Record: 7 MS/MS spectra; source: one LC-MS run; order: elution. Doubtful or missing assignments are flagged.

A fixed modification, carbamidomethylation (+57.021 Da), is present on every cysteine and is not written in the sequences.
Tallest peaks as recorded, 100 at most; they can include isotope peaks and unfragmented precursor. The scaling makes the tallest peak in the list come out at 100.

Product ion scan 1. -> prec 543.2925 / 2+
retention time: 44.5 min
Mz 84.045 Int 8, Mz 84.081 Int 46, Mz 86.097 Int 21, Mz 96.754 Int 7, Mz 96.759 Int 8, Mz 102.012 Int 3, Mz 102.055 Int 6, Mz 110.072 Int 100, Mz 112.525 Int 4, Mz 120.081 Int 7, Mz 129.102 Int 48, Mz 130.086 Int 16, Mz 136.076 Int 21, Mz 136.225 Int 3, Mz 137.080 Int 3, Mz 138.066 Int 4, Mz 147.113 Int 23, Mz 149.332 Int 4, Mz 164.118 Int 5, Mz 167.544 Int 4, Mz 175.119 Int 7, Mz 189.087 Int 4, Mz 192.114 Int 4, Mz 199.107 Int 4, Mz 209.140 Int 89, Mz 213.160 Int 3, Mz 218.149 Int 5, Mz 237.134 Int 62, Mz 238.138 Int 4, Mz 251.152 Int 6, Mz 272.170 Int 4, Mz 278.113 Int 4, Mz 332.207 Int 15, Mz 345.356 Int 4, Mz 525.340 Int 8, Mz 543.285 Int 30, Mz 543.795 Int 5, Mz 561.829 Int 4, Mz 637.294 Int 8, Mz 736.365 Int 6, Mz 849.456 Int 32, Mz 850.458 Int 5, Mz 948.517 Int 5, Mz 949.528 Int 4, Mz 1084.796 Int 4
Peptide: unidentified
Measured neutral mass: 1084.570 Da

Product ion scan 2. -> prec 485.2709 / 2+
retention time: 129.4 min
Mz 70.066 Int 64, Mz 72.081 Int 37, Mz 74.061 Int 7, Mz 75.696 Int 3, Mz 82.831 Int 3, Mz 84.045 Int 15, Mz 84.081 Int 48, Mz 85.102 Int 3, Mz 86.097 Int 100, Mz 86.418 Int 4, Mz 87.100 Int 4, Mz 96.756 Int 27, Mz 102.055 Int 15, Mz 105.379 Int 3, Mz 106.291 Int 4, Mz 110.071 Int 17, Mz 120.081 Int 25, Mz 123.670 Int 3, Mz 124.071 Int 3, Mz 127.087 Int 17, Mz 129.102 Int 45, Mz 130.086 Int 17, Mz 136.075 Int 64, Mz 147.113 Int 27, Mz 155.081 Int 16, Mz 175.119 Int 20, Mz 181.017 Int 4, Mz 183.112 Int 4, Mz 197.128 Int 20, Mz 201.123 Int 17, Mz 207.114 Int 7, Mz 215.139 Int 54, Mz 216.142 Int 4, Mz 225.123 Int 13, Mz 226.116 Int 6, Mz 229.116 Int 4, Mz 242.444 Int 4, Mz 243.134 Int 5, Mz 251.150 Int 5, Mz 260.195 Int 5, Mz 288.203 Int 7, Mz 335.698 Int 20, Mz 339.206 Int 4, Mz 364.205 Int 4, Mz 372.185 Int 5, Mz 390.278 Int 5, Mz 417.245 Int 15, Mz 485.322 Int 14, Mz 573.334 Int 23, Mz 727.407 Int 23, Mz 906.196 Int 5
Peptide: EIGPGVEIR
Confidence: 85%
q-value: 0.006; Measured neutral mass: 968.527 Da
Matched peaks: [(70.07, "immonium P"), (72.08, "immonium V"), (84.05, "immonium E-H2O"), (86.10, "immonium L/I"), (87.10, "immonium L/I isotope"), (102.06, "a1"), (127.09, "internal-GP-CO"), (155.08, "internal-GP"), (175.12, "y1"), (201.12, "internal-VE-CO"), (215.14, "a2"), (216.14, "a2 isotope"), (225.12, "b2-H2O"), (229.12, "internal-VE"), (243.13, "b2"), (288.20, "y2"), (335.70, "y6²⁺"), (364.21, "y7²⁺"), (417.25, "y3"), (573.33, "y5"), (727.41, "y7")]

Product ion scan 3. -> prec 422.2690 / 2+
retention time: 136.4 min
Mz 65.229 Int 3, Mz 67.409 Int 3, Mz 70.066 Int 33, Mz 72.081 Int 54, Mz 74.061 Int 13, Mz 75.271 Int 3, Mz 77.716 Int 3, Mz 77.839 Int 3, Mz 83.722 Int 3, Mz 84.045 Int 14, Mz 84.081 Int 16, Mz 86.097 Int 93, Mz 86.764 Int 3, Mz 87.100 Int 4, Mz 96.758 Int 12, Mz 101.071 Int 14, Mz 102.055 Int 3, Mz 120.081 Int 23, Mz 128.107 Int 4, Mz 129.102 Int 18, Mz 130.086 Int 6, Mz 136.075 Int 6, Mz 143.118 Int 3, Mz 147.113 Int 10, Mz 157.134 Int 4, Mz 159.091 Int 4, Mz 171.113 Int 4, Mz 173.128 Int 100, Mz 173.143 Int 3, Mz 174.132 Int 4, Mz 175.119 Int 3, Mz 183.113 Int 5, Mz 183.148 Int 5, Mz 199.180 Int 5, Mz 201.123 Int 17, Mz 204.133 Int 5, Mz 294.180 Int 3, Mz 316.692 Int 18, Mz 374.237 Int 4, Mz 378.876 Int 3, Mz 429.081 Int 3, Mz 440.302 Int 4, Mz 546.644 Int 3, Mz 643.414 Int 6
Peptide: TVGIVGLGK
Confidence: 55%
Measured neutral mass: 842.523 Da
Matched peaks: [(72.08, "immonium V"), (74.06, "a1"), (84.08, "immonium K-NH3"), (86.10, "immonium L/I"), (87.10, "immonium L/I isotope"), (129.10, "y1-H2O"), (130.09, "y1-NH3"), (143.12, "internal-GI-CO"), (147.11, "y1"), (171.11, "internal-GI"), (173.13, "a2"), (174.13, "a2 isotope"), (183.11, "b2-H2O"), (201.12, "b2"), (204.13, "y2"), (374.24, "y4"), (643.41, "y7")]

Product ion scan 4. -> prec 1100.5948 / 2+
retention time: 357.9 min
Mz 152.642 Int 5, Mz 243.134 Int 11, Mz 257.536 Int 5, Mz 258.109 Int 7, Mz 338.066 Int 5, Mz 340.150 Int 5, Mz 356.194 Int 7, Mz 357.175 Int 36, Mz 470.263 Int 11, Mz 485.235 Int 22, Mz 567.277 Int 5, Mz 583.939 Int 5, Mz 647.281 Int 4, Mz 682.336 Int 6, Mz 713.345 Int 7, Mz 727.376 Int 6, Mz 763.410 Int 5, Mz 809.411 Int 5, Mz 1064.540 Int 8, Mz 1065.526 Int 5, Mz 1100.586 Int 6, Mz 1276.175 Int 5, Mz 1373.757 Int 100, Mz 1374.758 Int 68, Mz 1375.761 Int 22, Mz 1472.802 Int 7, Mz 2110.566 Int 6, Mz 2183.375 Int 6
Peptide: no confident match
Measured neutral mass: 2199.175 Da

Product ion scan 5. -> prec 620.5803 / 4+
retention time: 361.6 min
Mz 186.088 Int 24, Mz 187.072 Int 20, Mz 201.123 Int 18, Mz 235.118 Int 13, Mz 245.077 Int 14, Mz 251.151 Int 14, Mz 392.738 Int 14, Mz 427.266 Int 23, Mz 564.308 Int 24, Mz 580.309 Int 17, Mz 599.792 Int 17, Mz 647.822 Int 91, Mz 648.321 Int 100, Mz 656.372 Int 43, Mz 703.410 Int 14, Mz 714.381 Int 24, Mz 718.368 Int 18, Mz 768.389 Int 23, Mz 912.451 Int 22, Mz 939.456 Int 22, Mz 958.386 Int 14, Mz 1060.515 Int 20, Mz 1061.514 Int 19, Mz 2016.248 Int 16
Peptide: unidentified
Measured neutral mass: 2478.292 Da

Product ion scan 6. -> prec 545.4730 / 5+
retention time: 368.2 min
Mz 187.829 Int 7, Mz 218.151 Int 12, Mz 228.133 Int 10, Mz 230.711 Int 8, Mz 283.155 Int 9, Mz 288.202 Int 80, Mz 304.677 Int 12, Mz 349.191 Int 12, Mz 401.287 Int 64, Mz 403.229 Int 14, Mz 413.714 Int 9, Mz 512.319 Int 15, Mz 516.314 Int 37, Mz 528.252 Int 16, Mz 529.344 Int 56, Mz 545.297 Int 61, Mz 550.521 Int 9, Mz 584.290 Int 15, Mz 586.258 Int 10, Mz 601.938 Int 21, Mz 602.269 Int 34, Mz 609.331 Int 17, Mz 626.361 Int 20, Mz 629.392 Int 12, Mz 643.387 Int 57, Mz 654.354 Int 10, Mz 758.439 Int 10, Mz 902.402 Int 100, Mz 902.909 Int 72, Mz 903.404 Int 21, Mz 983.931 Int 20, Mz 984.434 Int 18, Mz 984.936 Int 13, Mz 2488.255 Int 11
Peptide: unidentified
Measured neutral mass: 2722.329 Da

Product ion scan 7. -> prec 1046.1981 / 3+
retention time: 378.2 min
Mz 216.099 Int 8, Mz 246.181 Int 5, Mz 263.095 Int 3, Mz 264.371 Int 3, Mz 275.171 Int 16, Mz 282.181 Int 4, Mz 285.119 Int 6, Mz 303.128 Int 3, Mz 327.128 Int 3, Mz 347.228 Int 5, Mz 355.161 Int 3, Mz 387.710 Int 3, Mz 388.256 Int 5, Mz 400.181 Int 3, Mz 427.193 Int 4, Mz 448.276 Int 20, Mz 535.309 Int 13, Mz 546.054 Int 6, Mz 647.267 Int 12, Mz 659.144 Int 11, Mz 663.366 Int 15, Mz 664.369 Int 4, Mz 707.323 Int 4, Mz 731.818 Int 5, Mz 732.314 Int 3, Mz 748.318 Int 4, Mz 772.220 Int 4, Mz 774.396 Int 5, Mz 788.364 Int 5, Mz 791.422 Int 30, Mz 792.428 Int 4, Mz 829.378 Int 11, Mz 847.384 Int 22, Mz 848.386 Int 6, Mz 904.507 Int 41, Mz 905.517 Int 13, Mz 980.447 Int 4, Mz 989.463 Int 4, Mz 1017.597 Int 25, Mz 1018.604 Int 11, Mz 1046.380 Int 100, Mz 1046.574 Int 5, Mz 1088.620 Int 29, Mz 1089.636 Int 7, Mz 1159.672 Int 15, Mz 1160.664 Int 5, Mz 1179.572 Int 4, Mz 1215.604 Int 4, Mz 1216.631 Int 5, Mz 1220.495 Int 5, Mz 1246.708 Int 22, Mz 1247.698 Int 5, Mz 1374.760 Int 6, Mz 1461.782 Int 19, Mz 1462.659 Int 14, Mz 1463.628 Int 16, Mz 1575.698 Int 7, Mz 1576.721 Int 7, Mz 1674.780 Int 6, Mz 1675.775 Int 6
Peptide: no peptide assigned
Measured neutral mass: 3135.572 Da

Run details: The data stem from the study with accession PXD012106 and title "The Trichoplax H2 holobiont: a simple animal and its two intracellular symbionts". Species sampled: Trichoplax sp. H2. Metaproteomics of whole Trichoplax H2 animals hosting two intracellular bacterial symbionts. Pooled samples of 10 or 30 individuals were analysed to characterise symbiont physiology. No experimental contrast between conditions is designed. Sample conditions: material: whole animals. Proteins were cut into peptides with trypsin. Acquisition: HCD on Q Exactive.